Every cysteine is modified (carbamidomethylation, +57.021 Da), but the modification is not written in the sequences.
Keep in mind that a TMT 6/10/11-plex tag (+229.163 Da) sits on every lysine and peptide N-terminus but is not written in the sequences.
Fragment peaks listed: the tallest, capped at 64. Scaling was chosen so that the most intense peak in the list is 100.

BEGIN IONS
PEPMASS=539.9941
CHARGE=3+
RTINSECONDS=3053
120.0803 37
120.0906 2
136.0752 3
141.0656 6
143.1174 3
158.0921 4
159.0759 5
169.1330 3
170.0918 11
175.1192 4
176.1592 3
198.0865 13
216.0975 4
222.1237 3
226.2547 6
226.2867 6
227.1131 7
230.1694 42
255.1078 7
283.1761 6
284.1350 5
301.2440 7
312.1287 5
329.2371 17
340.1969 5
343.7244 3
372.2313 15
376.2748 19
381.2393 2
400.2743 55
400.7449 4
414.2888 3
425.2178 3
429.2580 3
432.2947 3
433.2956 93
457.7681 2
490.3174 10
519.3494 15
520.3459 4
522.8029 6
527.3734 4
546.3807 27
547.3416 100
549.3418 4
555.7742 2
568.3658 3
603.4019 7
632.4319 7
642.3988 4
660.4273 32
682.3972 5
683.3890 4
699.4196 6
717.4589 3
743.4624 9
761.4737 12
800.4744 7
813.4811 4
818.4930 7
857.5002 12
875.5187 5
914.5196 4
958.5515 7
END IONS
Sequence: VAFIT[Dehydrated]GGGTGLGK (65%); VAFITGGGT[Dehydrated]GLGK (20%)
Neutral mass: 1616.960 Da
Fragment assignments under the best match: [(120.0803, "Imm-F"), (141.0656, "T[Dehydrated]G internal"), (159.0759, "GT internal"), (198.0865, "T[Dehydrated]GG internal"), (216.0975, "GGT internal"), (230.1694, "whole tag"), (255.1078, "T[Dehydrated]GGG internal"), (301.2440, "a1"), (329.2371, "b1"), (343.7244, "y5-H2O++"), (372.2313, "y6-H2O++"), (376.2748, "y1"), (381.2393, "y6++"), (400.2743, "b2"), (400.7449, "y7-H2O++"), (429.2580, "y8-H2O++"), (433.2956, "y2"), (519.3494, "a3"), (546.3807, "y3"), (547.3416, "b3"), (603.4019, "y4"), (632.4319, "a4"), (660.4273, "b4"), (743.4624, "b5"), (761.4737, "y6"), (800.4744, "b6"), (818.4930, "y7"), (857.5002, "b7"), (875.5187, "y8"), (914.5196, "b8"), (958.5515, "y9")]

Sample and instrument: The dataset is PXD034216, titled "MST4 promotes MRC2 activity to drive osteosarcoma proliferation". The sample was taken from Homo sapiens. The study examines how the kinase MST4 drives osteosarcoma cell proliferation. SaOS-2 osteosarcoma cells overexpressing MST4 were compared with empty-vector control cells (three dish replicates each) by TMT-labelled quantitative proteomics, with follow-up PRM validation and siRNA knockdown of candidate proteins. Sample conditions: strain: SaOS-2; material: osteosarcoma cells; tmt mix: MST4 overexpression and empty vector control, three replicates each. For digestion, trypsin was used. Spectra were recorded on Orbitrap Fusion using HCD fragmentation.